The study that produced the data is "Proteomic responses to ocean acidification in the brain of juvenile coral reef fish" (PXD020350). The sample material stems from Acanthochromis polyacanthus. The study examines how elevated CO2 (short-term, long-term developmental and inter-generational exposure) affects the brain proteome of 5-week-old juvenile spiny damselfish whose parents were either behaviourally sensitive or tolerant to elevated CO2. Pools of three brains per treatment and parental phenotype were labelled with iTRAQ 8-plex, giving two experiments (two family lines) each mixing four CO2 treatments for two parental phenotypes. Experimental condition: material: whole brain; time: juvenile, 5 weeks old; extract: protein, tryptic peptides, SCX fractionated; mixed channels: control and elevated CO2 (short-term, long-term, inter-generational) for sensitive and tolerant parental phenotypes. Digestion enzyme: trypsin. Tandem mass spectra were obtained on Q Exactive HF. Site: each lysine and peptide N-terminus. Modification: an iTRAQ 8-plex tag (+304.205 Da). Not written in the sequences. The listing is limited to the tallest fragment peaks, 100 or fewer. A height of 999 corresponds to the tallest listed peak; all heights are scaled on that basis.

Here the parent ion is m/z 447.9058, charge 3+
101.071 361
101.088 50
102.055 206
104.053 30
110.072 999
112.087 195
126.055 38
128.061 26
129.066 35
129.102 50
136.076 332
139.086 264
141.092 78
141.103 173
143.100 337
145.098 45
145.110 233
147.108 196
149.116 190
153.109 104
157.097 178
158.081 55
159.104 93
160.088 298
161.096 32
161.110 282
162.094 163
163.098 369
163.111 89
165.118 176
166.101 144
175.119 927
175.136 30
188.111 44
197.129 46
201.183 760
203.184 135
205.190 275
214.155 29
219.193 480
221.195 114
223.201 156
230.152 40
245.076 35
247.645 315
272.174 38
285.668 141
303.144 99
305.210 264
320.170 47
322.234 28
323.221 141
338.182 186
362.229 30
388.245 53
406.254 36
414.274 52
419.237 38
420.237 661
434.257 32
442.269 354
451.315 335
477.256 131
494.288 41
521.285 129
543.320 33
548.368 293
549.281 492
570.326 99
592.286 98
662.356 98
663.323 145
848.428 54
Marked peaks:
y1 +R: 175.119
y3 +YR: 494.288
y3++: 247.645
b1 +D: 420.237
b2 +E: 549.281
b3 +I: 662.356
b5 +AD: 848.428
y3-NH3: 477.256
y4-NH3: 592.286
y5-NH3: 663.323
a2: 521.285
immonium E: 102.055
immonium R-NH3: 112.087
immonium Y: 136.076
tag ion: 305.210
Call: DEIADYRR
Probability correct: 0.90
Chemical formula: C50[13C]7H92N17[15N]O19
Mass error: -2.7 ppm
Intensity explained: 31%
Cleavages seen: 5 of 7
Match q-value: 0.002
Taxon: Acanthochromis polyacanthus
Precursor neutral mass: 1340.696 Da